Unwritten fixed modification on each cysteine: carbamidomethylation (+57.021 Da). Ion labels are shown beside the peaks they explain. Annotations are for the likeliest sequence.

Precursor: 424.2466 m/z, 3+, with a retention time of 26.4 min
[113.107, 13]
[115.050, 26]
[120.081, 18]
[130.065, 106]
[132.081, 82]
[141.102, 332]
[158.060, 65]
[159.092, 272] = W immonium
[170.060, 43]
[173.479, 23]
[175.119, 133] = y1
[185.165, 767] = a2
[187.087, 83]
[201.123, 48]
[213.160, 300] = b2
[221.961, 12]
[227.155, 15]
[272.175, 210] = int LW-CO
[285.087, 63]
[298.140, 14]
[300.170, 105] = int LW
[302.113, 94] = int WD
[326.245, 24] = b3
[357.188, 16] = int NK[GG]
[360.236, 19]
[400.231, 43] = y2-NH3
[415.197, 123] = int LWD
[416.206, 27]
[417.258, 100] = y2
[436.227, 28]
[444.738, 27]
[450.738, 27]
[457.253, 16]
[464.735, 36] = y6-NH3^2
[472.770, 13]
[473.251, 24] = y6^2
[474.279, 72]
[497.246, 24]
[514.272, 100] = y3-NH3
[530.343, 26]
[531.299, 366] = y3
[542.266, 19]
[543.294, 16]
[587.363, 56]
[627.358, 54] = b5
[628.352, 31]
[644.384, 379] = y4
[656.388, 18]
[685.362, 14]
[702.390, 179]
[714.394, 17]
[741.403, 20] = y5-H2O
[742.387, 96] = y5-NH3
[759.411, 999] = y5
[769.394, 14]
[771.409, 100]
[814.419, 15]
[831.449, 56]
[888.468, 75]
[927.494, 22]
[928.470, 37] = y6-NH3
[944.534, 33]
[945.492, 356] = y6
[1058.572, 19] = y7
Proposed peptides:
  LVLWDINK[GG]R (secure)
Mods: a diglycine remnant of ubiquitin on K8 | Monoisotopic mass: 1269.7194 Da | Precursor mass error: -1.1 ppm | Share of listed intensity explained: 71% | Bonds covered: 7 of 8 | Protein: 17-beta-hydroxysteroid dehydrogenase 13 (Hsd17b13, Q8VCR2) | Measured neutral mass: 1269.718 Da

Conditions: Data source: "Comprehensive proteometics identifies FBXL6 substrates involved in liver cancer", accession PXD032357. Organism: Mus musculus. Sample conditions: material: liver tissue; health: hepatocellular carcinoma. The digest was prepared with trypsin. Instrument: Orbitrap Fusion (fragmentation by HCD).